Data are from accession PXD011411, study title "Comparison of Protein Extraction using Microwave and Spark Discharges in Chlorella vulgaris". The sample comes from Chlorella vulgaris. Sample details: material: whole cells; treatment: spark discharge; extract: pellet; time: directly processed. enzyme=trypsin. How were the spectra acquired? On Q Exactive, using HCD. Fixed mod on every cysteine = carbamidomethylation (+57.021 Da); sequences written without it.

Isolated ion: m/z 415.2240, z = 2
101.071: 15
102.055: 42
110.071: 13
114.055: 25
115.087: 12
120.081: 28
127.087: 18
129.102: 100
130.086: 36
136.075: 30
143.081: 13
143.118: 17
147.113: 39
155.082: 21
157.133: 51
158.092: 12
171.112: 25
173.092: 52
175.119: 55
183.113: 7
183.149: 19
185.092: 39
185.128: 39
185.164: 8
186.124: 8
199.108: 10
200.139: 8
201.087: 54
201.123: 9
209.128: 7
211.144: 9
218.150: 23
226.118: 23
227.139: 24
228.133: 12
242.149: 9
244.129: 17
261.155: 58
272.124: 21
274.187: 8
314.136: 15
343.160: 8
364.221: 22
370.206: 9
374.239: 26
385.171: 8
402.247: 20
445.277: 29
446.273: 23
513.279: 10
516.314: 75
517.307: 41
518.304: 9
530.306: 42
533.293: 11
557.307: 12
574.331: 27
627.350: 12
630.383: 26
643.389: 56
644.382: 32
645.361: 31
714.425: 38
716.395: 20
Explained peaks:
m/z 129.102: y1-H2O
m/z 516.314: y5
m/z 261.155: y2
m/z 102.055: Imm-E
m/z 147.113: y1
m/z 185.092: b2
m/z 130.086: y1-NH3
m/z 645.361: y6
m/z 445.277: y4
m/z 374.239: y3
m/z 114.055: b1
m/z 272.124: AEA internal
m/z 716.395: y7
m/z 244.129: y2-NH3
m/z 314.136: b3
m/z 627.350: y6-H2O
m/z 370.206: AALN internal
m/z 343.160: AEAA internal
m/z 385.171: b4
Leading candidate: (ac)-AAEAALNK
Probability correct: 0.99
Theoretical neutral mass: 828.4341 Da
Matched intensity: 38%
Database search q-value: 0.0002
Protein: RRM domain-containing protein (D9Q98_006850, A0A9D4YUP1)
Protein's organism: Chlorella vulgaris
Neutral mass: 828.433 Da